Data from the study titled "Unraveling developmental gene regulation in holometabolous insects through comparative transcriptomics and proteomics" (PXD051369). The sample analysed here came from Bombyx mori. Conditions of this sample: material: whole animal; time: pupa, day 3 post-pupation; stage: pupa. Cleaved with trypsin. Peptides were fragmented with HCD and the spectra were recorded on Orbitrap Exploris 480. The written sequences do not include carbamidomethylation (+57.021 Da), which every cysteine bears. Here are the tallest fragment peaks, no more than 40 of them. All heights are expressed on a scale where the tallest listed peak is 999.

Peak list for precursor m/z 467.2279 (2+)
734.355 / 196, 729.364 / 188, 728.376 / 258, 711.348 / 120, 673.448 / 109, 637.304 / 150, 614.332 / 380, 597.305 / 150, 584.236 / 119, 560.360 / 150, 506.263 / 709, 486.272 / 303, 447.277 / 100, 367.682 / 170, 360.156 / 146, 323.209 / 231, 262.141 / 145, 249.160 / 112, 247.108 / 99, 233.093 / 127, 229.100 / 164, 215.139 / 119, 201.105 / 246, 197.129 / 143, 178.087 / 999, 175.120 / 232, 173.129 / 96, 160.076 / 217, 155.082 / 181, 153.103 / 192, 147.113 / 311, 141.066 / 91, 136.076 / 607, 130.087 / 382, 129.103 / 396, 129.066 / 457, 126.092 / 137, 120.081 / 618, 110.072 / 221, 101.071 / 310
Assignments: 147.113 (y(1)), 262.141 (y(2)), 506.263 (y(4)), 637.304 (y(5)), 734.355 (y(6)), 367.682 (y(6)^2), 129.066 (b(2)), 129.103 (y(1)-H2O), 130.087 (y(1)-NH3), 101.071 (a(2)), 360.156 (internal-PFD), 120.081 (imm. F)
Likeliest peptide: GAAPMPFDK
Estimated confidence: near certain, 99%
Mods: none | Molecular formula: C42H64N10O12S | Monoisotopic mass: 932.4426 Da | Precursor error: -1.4 ppm | Cleavages seen: 6 of 8 | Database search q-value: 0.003 | Residues the ladder does not order: G1-A2, P6-F7